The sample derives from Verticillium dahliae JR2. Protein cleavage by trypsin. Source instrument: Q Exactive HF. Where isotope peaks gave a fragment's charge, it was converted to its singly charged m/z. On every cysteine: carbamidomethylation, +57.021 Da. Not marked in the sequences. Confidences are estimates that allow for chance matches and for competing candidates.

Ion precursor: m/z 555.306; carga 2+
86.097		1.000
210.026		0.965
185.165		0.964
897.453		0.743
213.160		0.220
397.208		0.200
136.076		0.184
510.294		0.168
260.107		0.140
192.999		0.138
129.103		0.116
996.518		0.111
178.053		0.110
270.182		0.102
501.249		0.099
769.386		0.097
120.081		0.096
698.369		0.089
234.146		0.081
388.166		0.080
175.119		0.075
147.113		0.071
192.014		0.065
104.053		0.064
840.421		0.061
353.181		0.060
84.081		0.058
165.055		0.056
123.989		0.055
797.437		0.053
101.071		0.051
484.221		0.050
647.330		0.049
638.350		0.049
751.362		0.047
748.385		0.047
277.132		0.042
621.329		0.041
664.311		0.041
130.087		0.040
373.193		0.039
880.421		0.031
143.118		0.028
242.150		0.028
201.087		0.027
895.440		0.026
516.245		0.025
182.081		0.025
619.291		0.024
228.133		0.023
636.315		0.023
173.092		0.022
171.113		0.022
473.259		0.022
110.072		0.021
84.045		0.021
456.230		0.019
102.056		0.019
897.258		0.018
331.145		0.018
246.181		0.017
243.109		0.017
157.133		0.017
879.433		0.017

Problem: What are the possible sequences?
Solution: IVGAMQLYSK - high

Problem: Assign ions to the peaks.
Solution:
* 84.045 = immonium Q-NH3
* 84.081 = immonium K-NH3
* 86.097 = immonium L/I
* 101.071 = immonium Q
* 104.053 = immonium M
* 129.103 = y1-H2O
* 130.087 = y1-NH3
* 136.076 = immonium Y
* 147.113 = y1
* 185.165 = a2
* 213.160 = b2
* 228.133 = internal VGA
* 234.146 = y2
* 242.150 = internal QL
* 260.107 = internal MQ
* 270.182 = b3
* 331.145 = internal AMQ
* 373.193 = internal MQL
* 388.166 = internal GAMQ
* 397.208 = y3
* 510.294 = y4
* 621.329 = y5-NH3
* 638.350 = y5
* 769.386 = y6
* 840.421 = y7
* 879.433 = y8-H2O
* 880.421 = y8-NH3
* 897.453 = y8
* 996.518 = y9

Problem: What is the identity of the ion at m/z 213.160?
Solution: The identity of the m/z 213.160 peak is b2: the first 2 residues (IV), charge 1+.

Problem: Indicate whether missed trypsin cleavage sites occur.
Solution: No site was missed.

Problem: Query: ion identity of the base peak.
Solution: m/z 86.097, ion immonium L/I, the immonium ion of leucine or isoleucine.